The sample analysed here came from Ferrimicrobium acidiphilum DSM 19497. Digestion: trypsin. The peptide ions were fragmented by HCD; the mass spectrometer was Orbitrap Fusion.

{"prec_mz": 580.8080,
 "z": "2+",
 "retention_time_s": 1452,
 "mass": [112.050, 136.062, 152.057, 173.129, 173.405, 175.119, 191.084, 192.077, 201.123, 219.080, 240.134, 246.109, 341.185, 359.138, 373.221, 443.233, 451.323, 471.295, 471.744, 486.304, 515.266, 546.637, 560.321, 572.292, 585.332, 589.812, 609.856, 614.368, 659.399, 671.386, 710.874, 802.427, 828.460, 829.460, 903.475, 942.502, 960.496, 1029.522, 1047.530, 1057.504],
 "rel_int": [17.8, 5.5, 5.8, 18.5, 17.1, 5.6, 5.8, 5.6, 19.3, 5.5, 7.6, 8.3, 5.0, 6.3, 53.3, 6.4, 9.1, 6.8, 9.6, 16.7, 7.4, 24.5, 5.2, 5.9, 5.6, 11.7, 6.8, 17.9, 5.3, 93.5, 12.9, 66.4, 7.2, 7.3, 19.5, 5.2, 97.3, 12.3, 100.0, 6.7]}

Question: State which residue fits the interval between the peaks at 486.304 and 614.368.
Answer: The interval measures 128.064 and matches glutamine (Q), residue mass 128.059.

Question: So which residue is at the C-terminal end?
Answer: Arginine, symbol R.

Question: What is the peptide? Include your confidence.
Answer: ISGTMGQIPTR - very strong

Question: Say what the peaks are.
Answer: 173.13 [a_2]; 175.12 [y_1]; 201.12 [b_2]; 240.13 [b_3-H2O]; 246.11 [int SGT]; 341.19 [b_4-H2O]; 373.22 [y_3]; 443.23 [y_8-H2O++]; 471.74 [y_9-H2O++]; 486.30 [y_4]; 515.27 [y_10-H2O++]; 572.29 [precursor-NH3++]; 614.37 [y_5]; 671.39 [y_6]; 802.43 [y_7]; 903.48 [y_8]; 960.50 [y_9]; 1029.52 [y_10-H2O]; 1047.53 [y_10]

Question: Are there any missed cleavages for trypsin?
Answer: None.

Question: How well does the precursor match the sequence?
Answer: The mass error is -0.4 ppm, as the calculated m/z is 580.8082.